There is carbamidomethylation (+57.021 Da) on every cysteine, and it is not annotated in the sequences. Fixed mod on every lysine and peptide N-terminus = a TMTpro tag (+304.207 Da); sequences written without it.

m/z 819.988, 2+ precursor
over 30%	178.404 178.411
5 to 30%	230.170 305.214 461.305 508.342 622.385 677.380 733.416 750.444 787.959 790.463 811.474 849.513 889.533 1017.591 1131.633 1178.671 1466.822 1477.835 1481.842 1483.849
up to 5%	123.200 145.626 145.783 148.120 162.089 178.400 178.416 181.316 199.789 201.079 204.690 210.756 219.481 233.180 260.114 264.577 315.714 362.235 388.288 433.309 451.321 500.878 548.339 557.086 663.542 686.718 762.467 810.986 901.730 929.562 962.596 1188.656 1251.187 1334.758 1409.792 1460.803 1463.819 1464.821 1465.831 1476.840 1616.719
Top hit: GVSEIVQNGK
Assignment confidence: firm
Mods: only the fixed ones; Intensity explained: 37%; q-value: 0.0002; Observed mass: 1637.961 Da; Order not shown by the fragments: none
What each peak is: 305.214: tag ion | 362.235: b1 | 433.309: a2 | 451.321: y1 | 461.305: b2 | 508.342: y2 | 548.339: b3 | 622.385: y3 | 677.380: b4 | 733.416: y4-NH3 | 750.444: y4 | 762.467: a5 | 790.463: b5 | 810.986: prec-H2O(2+) | 811.474: prec-NH3(2+) | 849.513: y5 | 889.533: b6 | 962.596: y6 | 1017.591: b7 | 1131.633: b8 | 1178.671: y8 | 1188.656: b9

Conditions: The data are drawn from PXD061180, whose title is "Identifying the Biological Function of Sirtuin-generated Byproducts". In terms of species, the sample is from Homo sapiens. The sample: strain: HCT116; material: cell lysate; extract: soluble fraction after 48-58 °C heat gradient; multiplexed treatments: water control, O-acetyl-ADP-ribose, ADP-ribose, nicotinamide, NAD, AMP (1 mM each). Proteins were digested with trypsin. Recorded with HCD fragmentation (instrument: Orbitrap Fusion Lumos).